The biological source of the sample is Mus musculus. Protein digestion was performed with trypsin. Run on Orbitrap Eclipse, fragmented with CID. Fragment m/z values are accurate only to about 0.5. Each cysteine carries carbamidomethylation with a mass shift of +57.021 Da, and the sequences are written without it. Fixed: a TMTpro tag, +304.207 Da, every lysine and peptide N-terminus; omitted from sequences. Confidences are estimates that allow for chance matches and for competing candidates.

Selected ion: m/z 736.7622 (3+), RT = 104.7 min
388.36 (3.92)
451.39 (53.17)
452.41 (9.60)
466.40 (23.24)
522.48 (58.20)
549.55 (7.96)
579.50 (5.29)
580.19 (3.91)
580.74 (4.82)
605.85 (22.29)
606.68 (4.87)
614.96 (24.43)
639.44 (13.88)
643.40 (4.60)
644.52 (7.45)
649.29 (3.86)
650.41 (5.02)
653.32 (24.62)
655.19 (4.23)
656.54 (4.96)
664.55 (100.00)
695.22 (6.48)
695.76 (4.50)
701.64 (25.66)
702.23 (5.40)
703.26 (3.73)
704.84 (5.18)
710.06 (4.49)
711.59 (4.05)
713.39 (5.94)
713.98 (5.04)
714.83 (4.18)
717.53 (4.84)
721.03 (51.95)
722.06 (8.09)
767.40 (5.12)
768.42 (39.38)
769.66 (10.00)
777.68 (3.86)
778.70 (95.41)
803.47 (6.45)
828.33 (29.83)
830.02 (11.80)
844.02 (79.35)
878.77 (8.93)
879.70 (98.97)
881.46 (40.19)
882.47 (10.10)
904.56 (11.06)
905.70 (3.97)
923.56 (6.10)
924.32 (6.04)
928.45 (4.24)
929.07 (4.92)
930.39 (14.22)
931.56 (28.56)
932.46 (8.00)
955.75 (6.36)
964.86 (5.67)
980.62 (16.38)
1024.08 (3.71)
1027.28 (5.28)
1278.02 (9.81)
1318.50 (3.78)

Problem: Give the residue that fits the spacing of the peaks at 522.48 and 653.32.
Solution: The spacing of 130.84 matches methionine (M), whose residue mass is 131.04.

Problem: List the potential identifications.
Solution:
1) THLFQPSLVLDMAK - 99%

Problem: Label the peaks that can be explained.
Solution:
m/z 451.39: y1
m/z 452.41: y1 13C
m/z 466.40: b5(2+)
m/z 522.48: y2
m/z 605.85: b8-H2O(2+)
m/z 614.96: b8(2+)
m/z 639.44: y9(2+)
m/z 653.32: y3
m/z 656.54: b3
m/z 664.55: b9(2+)
m/z 721.03: b10(2+)
m/z 768.42: y4
m/z 778.70: b11(2+)
m/z 803.47: b4
m/z 844.02: b12(2+)
m/z 879.70: b13(2+)
m/z 881.46: y5
m/z 882.47: y5 13C
m/z 931.56: b5
m/z 932.46: b5 13C
m/z 980.62: y6
m/z 1278.02: y9